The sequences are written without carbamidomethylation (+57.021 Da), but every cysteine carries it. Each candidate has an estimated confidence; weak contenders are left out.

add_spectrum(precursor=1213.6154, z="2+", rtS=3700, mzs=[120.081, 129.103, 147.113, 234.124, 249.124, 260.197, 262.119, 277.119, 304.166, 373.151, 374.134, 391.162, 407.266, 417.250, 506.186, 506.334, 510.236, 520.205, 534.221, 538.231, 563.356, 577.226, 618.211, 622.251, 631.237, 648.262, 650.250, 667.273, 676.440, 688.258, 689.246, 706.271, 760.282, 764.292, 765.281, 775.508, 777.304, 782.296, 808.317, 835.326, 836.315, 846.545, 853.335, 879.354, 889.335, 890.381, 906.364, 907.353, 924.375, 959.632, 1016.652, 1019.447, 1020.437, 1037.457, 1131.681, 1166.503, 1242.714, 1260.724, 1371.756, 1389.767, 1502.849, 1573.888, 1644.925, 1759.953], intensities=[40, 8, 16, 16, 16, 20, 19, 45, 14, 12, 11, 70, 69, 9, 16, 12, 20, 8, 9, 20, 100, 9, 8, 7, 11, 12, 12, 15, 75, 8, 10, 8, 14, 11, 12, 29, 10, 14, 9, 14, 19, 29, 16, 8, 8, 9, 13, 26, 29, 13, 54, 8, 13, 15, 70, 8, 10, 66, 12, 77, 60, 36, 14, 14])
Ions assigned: 147.113 [y1 +K] | 260.197 [y2 +L] | 407.266 [y3 +F] | 506.334 [y4 +V] | 563.356 [y5 +G] | 676.440 [y6 +I] | 775.508 [y7 +V] | 846.545 [y8 +A] | 959.632 [y9 +L] | 1016.652 [y10 +G] | 1131.681 [y11 +N(deam)] | 1260.724 [y12 +E] | 1389.767 [y13 +E] | 1502.849 [y14 +L] | 1573.888 [y15 +A] | 1644.925 [y16 +A] | 1759.953 [y17 +D] | 277.119 [b2 +FE] | 391.162 [b3 +N] | 538.231 [b4 +F] | 667.273 [b5 +E] | 782.296 [b6 +D] | 853.335 [b7 +A] | 924.375 [b8 +A] | 1037.457 [b9 +L] | 1166.503 [b10 +E] | 129.103 [y1-H2O] | 1242.714 [y12-H2O] | 1371.756 [y13-H2O] | 373.151 [b3-H2O] | 374.134 [b3-NH3] | 650.250 [b5-NH3] | 764.292 [b6-H2O] | 765.281 [b6-NH3] | 835.326 [b7-H2O] | 836.315 [b7-NH3] | 906.364 [b8-H2O] | 907.353 [b8-NH3] | 1019.447 [b9-H2O] | 1020.437 [b9-NH3] | 249.124 [a2] | 510.236 [a4] | 234.124 [NF-CO internal] | 262.119 [NF internal] | 304.166 [GVF internal] | 417.250 [IGVF internal] | 506.186 [NFED internal] | 520.205 [ENFE internal] | 120.081 [immonium F]
Match: FENFEDAALEEN(deam)GLAVIGVFLK (99%)
Modified residues: deamidation on N12 | Elemental formula: C112H168N24O36 | Calculated mass: 2425.2053 Da | Error: +4.5 ppm

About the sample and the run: The sample is from Homo sapiens. Enzyme used for proteolysis: trypsin. How were the ions fragmented? By HCD.